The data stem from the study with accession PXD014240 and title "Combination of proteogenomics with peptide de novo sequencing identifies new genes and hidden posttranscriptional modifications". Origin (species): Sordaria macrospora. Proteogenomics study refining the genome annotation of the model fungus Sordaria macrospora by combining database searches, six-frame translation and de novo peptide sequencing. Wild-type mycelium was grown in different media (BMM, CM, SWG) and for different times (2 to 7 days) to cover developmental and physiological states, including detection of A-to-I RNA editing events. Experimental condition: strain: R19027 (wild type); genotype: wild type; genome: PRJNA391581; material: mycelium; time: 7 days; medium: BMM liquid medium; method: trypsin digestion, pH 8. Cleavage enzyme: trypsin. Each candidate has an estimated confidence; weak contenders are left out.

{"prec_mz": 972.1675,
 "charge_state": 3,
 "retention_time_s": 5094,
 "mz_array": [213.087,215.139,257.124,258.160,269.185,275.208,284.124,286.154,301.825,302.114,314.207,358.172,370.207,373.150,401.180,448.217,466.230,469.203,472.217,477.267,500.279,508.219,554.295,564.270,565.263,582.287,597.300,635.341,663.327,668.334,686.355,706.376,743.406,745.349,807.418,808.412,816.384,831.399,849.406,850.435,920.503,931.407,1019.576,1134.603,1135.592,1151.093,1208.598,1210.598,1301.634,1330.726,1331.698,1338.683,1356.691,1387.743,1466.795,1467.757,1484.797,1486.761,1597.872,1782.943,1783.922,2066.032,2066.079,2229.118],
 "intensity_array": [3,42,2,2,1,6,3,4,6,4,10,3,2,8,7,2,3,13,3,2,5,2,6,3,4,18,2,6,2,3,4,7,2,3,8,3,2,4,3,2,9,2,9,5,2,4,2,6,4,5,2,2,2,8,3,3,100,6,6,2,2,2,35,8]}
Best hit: TLVWDAYPDAGQLPGPVDVLTAGTSDKK
Posterior probability: 99%
Other possibilities: none close
Chemical formula: C131H204N32O43
Calculated monoisotopic mass: 2913.4760 Da
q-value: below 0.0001
Source protein: Cellular morphogenesis protein (SMACR_00426, A0A8S8ZSJ4)
Position in protein: 1027-1054
Taxon: Sordaria macrospora
Precursor neutral mass: 2913.481 Da
Marked peaks:
- internal PD, 213.087
- b2, 215.139
- internal AGQ, 257.124
- internal VW-CO, 258.160
- y2, 275.208
- internal PDA, 284.124
- internal VW, 286.154
- internal WD, 302.114
- b3, 314.207
- internal AGQL, 370.207
- internal WDA, 373.150
- internal VWD, 401.180
- internal PGPVD, 466.230
- internal PDAGQ, 469.203
- internal VWDA, 472.217
- y4, 477.267
- b4, 500.279
- internal PDAGQL, 582.287
- b5-H2O, 597.300
- y6, 635.341
- b6-H2O, 668.334
- b6, 686.355
- y7, 706.376
- y8, 807.418
- b7-H2O, 831.399
- b7, 849.406
- y9, 920.503
- y10, 1019.576
- y11, 1134.603
- y13, 1330.726
- y14, 1387.743
- y15-H2O, 1466.795
- y15-NH3, 1467.757
- y15, 1484.797
- y16, 1597.872
- y18, 1782.943
- y21, 2066.079
- y22, 2229.118